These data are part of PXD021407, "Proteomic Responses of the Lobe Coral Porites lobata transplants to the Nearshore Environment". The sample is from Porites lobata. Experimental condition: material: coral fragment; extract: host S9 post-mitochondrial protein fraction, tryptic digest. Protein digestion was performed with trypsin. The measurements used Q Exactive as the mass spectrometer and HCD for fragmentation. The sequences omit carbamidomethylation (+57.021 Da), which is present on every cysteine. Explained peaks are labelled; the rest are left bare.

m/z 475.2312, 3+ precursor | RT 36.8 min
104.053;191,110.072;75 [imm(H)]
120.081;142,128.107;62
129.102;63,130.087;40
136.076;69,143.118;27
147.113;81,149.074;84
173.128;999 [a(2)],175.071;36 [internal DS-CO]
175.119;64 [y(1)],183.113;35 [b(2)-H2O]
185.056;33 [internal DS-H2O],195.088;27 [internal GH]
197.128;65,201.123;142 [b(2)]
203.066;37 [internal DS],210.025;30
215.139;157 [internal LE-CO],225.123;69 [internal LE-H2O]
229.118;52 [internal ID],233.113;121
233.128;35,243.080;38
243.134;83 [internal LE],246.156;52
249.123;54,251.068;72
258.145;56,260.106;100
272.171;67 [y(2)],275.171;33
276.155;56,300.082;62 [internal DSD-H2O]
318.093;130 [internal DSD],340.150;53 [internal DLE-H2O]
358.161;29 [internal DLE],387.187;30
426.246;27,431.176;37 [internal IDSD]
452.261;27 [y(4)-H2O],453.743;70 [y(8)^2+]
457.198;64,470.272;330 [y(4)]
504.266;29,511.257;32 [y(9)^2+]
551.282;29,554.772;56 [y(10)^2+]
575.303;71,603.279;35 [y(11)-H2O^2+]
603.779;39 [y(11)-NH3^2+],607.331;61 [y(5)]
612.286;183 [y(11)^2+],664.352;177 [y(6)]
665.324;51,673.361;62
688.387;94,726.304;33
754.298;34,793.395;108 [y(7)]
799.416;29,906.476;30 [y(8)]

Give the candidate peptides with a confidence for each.
SIDSDLEGHPTPR, probability 0.99

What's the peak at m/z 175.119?
Ion: y(1). m/z: 175.119. Corresponds to the last residue (R), charge 1+.

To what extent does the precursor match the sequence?
Calculation gives m/z 475.2319, hence an error of -1.5 ppm.

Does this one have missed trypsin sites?
It has none.

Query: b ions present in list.
b2.